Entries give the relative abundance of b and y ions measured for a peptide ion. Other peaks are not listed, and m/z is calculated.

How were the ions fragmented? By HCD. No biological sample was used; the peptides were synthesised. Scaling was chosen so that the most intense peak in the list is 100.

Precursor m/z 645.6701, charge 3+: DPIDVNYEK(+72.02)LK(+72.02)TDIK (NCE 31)
<peaks>
147.113 100.0 (y_1)
213.087 16.6 (b_2)
260.197 44.3 (y_2)
326.171 28.7 (b_3)
338.697 4.5 (y_5^2)
375.224 31.5 (y_3)
395.239 16.2 (y_6^2)
441.198 24.4 (b_4)
476.271 50.2 (y_4)
540.266 54.4 (b_5)
559.819 1.2 (y_8^2)
573.769 3.1 (b_9^2)
654.309 32.2 (b_6)
676.388 69.6 (y_5)
698.372 8.5 (y_10^2)
780.893 3.3 (b_12^2)
789.472 69.5 (y_6)
817.373 38.7 (b_7)
989.588 27.1 (y_7)
1118.630 2.3 (y_8)
1146.531 16.5 (b_9)
1395.737 1.7 (y_10)
</peaks>

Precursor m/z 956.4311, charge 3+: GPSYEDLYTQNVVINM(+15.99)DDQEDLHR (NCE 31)
<peaks>
175.119 100.0 (y_1)
242.114 30.2 (b_3)
312.178 18.6 (y_2)
399.199 17.3 (y_6^2)
405.177 16.3 (b_4)
425.262 49.0 (y_3)
540.289 21.7 (y_4)
587.743 4.4 (y_9^2)
644.765 21.2 (y_10^2)
649.246 9.9 (b_6)
669.331 31.2 (y_5)
701.307 28.2 (y_11^2)
750.841 17.9 (y_12^2)
762.330 14.9 (b_7)
797.390 39.0 (y_6)
800.375 13.8 (y_13^2)
912.417 41.1 (y_7)
921.426 8.9 (y_15^2)
925.394 28.0 (b_8)
971.950 29.9 (y_16^2)
1026.442 5.7 (b_9)
1027.444 43.3 (y_8)
1053.481 18.3 (y_17^2)
1154.500 2.1 (b_10)
1167.537 9.3 (y_19^2)
1174.479 3.4 (y_9)
1288.522 41.1 (y_10)
1313.590 4.3 (y_21^2)
1367.611 13.2 (b_12)
1401.606 26.9 (y_11)
1405.632 5.1 (y_23^2)
1466.680 1.1 (b_13)
1500.675 31.1 (y_12)
1599.743 4.8 (y_13)
1693.807 1.5 (b_15)
1713.786 8.4 (y_14)
</peaks>

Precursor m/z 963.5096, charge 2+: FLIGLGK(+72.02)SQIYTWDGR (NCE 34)
<peaks>
175.119 73.3 (y_1)
232.140 76.3 (y_2)
261.160 48.6 (b_2)
347.167 14.5 (y_3)
431.265 14.7 (b_4)
533.247 9.6 (y_4)
634.294 29.4 (y_5)
663.328 13.0 (y_10^2)
797.358 45.3 (y_6)
910.442 23.0 (y_7)
1038.500 18.3 (y_8)
1125.532 70.5 (y_9)
1325.648 24.0 (y_10)
1382.670 100.0 (y_11)
1495.754 24.8 (y_12)
1552.775 69.8 (y_13)
</peaks>

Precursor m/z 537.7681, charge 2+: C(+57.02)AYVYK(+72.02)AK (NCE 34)
<peaks>
147.113 16.9 (y_1)
218.150 21.6 (y_2)
340.703 0.5 (y_5^2)
418.266 51.6 (y_3)
422.234 2.5 (y_6^2)
581.329 94.1 (y_4)
680.398 61.2 (y_5)
843.461 100.0 (y_6)
914.498 22.2 (y_7)
</peaks>

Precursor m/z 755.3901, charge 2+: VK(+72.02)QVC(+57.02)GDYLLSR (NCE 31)
<peaks>
175.119 19.1 (y_1)
262.151 24.0 (y_2)
300.192 100.0 (b_2)
372.689 2.5 (b_6^2)
375.235 19.0 (y_3)
412.219 0.3 (y_7^2)
428.250 57.7 (b_3)
488.319 8.6 (y_4)
511.734 0.3 (b_8^2)
527.319 7.1 (b_4)
651.382 24.7 (y_5)
687.349 0.3 (b_5)
766.409 4.7 (y_6)
823.431 27.1 (y_7)
1022.461 1.2 (b_8)
1410.705 0.4 (y_11)
</peaks>

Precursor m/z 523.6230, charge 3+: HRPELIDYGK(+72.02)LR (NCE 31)
<peaks>
147.587 1.7 (b_2^2)
175.119 19.6 (y_1)
244.663 1.3 (y_3^2)
260.635 34.5 (b_4^2)
273.174 4.5 (y_4^2)
288.203 14.5 (y_2)
294.167 21.9 (b_2)
317.177 60.4 (b_5^2)
354.706 10.3 (y_5^2)
373.719 23.2 (b_6^2)
391.220 0.7 (b_3)
412.219 1.1 (y_6^2)
431.233 77.6 (b_7^2)
468.761 0.5 (y_7^2)
488.319 12.3 (y_3)
512.764 5.6 (b_8^2)
520.263 36.3 (b_4)
541.275 1.6 (b_9^2)
545.341 88.7 (y_4)
633.347 92.1 (b_5)
638.351 1.0 (y_10^2)
641.333 1.7 (b_10^2)
708.404 66.7 (y_5)
716.401 6.1 (y_11^2)
746.431 9.8 (b_6)
823.431 100.0 (y_6)
861.458 29.1 (b_7)
936.515 11.5 (y_7)
1024.521 0.7 (b_8)
1049.599 2.1 (y_8)
1081.542 1.3 (b_9)
1178.642 0.3 (y_9)
1275.694 0.3 (y_10)
1281.659 0.1 (b_10)
</peaks>

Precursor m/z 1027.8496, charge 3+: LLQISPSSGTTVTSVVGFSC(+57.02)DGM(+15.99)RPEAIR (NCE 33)
<peaks>
175.119 36.8 (y_1)
227.175 30.7 (b_2)
355.234 100.0 (b_3)
359.240 12.1 (y_3)
945.493 26.0 (y_8)
</peaks>

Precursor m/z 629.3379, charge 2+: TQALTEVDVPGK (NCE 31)
<peaks>
147.113 26.4 (y_1)
204.134 100.0 (y_2)
230.114 1.5 (b_2)
301.151 2.1 (b_3)
301.187 0.4 (y_3)
414.235 5.0 (b_4)
479.266 0.3 (y_9^2)
514.785 1.2 (y_10^2)
515.282 5.9 (y_5)
578.814 0.5 (y_11^2)
614.351 1.1 (y_6)
644.325 9.9 (b_6)
743.393 13.7 (y_7)
844.441 0.3 (y_8)
858.420 9.2 (b_8)
957.489 15.1 (b_9)
1028.562 2.9 (y_10)
1054.542 0.2 (b_10)
</peaks>